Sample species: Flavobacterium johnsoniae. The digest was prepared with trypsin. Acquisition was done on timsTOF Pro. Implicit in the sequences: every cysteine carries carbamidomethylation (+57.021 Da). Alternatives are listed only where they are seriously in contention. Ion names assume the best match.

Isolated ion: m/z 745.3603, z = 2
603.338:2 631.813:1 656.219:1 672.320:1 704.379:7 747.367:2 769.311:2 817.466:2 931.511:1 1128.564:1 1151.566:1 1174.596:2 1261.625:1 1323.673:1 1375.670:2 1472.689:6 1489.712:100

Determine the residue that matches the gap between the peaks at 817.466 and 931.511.
The two peaks differ by 114.045; this matches asparagine (N), residue mass 114.043.

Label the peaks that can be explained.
[(603.338, "y4"), (704.379, "y5 +T"), (817.466, "y6 +I"), (931.511, "y7 +N"), (1174.596, "y10 +GGE"), (1261.625, "y11 +S"), (1375.670, "y12 +N"), (656.219, "b7-NH3"), (769.311, "b8-NH3"), (1489.712, "prec")]

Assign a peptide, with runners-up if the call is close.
{"NNSGGENITWNRK": 0.99}

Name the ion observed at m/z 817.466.
At m/z 817.466: y6, corresponding to the last 6 residues (ITWNRK), charge 1+.

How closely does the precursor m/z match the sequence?
theoretical_mz=745.3608; error=-0.6 ppm.

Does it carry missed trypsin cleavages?
Missed sites: 1, after R12.